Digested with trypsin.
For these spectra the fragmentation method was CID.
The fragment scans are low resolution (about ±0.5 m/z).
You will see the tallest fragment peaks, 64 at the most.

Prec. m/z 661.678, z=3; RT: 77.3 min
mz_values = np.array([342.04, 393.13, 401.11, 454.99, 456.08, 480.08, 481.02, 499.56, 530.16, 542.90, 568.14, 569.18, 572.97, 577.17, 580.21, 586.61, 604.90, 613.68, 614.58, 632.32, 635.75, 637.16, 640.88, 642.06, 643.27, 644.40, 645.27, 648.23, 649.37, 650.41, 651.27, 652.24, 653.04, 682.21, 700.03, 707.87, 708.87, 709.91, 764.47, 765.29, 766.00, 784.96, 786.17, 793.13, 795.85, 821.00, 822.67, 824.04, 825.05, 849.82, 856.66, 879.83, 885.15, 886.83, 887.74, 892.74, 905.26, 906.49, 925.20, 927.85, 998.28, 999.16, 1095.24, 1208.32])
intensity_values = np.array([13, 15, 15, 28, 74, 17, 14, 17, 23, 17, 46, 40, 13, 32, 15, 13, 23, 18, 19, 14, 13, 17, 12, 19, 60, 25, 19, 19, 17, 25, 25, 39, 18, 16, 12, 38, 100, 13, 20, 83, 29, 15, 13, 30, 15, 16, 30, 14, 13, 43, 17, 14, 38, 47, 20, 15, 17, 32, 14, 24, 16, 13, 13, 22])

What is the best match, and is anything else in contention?
#1 GAAAAIIVYDITSQESFAR, probability 0.99

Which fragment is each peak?
393.13: y3 +FAR
480.08: y4 +S
577.17: y10++
765.29: y13++ +IVY
892.74: y16++ +AAI
927.85: y17++ +A
342.04: b5
530.16: b11++
795.85: b16++
905.26: b18++ +FA
568.14: b7 or y10-H2O++

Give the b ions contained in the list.
b5, b11, b16 and b18.

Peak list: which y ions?
y3, y4, y10, y13, y16 and y17.

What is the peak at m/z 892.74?
Peak at m/z 892.74, assigned y16++: the last 16 residues (AAIIVYDITSQESFAR), charge 2+.